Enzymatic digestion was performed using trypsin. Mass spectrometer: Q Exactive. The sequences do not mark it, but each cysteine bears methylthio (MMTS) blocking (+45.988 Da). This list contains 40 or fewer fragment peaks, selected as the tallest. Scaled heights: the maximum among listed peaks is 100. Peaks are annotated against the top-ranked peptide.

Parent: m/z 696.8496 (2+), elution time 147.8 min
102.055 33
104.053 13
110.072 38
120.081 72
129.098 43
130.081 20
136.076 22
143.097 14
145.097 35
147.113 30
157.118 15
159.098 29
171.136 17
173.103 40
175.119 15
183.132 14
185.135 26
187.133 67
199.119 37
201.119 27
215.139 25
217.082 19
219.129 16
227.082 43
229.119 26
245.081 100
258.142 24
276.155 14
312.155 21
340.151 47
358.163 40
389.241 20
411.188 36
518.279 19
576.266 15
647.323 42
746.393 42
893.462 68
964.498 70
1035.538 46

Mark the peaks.
* 147.11 = y_1
* 276.16 = y_2
* 389.24 = y_3
* 518.28 = y_4
* 647.32 = y_5
* 746.39 = y_6
* 893.46 = y_7
* 964.50 = y_8
* 1035.54 = y_9
* 245.08 = b_2
* 358.16 = b_3
* 258.14 = y_2-18
* 340.15 = b_3-18
* 411.19 = b_4-18
* 102.06 = a_1
* 217.08 = a_2
* 229.12 = internal-DL
* 120.08 = Imm-F

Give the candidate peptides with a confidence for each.
EDLAAFVEELEK (almost certain, 99%)

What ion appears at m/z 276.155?
Peak at m/z 276.155, assigned y_2: the last 2 residues (EK), charge 1+.

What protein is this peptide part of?
DNA topoisomerase 2-beta (TOP2B, O42131), residues 1192 to 1203.